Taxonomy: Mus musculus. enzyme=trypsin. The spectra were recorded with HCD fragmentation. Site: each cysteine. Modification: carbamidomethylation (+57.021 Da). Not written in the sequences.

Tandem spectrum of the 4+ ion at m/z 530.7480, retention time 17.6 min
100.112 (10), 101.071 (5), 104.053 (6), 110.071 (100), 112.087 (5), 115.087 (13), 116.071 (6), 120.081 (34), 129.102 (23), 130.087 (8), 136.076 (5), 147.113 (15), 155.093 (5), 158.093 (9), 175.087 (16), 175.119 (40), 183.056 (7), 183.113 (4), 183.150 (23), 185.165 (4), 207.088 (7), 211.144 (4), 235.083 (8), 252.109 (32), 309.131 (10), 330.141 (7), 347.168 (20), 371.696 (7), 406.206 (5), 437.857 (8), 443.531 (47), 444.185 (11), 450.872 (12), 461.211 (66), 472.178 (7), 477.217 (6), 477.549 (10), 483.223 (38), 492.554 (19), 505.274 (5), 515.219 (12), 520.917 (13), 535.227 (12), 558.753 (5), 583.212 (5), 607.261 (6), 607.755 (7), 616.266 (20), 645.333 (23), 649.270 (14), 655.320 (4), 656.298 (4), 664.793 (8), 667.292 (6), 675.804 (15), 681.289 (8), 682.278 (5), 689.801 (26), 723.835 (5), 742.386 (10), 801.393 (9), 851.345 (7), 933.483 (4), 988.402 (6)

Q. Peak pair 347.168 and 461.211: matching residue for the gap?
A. The gap is 114.043, which matches asparagine (N), residue mass 114.043.

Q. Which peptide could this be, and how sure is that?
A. HNGPENW(ox)HKDFPIANGDR (0.85)

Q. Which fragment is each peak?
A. 110.071 imm. H, 112.087 imm. R-NH3, 120.081 imm. F, 158.093 y1-NH3, 175.119 y1, 183.150 int PI-CO, 211.144 int PI, 235.083 b2-NH3, 252.109 b2, 309.131 b3, 330.141 b8+++, 347.168 y3, 371.696 y7++, 444.185 y4-NH3, 461.211 y4, 492.554 b12+++, 515.219 y5-NH3, 535.227 b5, 558.753 b9++, 607.261 b10-H2O++, 607.755 b10-NH3++, 616.266 b10++, 645.333 y6, 649.270 b6, 681.289 b11-NH3++, 689.801 b11++, 742.386 y7, 851.345 b7, 988.402 b8

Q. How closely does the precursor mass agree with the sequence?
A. The calculated m/z equals 530.7478; accordingly, the error equals +0.4 ppm.

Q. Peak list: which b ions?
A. b2, b3, b5, b6, b7, b8, b9, b10, b11 and b12.